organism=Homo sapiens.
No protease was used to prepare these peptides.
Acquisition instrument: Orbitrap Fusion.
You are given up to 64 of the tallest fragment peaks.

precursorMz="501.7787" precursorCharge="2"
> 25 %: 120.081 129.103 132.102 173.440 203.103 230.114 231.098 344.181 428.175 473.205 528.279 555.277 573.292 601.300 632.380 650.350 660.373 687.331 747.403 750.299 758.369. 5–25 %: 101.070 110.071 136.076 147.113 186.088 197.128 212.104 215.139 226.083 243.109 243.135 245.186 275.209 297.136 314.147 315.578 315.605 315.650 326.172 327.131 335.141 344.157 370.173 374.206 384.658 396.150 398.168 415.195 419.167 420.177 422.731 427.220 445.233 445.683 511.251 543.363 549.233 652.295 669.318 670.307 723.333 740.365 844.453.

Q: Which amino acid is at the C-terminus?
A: It is leucine or isoleucine (L/I).

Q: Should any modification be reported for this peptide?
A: Nope.

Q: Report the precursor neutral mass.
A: That works out to 1001.543 Da: (m/z − 1.00728) × 2.

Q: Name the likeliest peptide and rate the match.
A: TELTQNALI
Probability correct: 99%

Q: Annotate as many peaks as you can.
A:
mz,ion
101.07,immonium Q
132.10,y1
203.10,a2
231.10,b2
245.19,y2
314.15,internal QNA
326.17,b3-H2O
344.16,internal TQN
344.18,b3
415.20,internal TQNA
427.22,b4-H2O
445.23,b4
555.28,b5-H2O
573.29,b5
669.32,b6-H2O
670.31,b6-NH3
687.33,b6
740.37,b7-H2O
758.37,b7

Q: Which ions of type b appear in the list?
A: b2, b3, b4, b5, b6 and b7.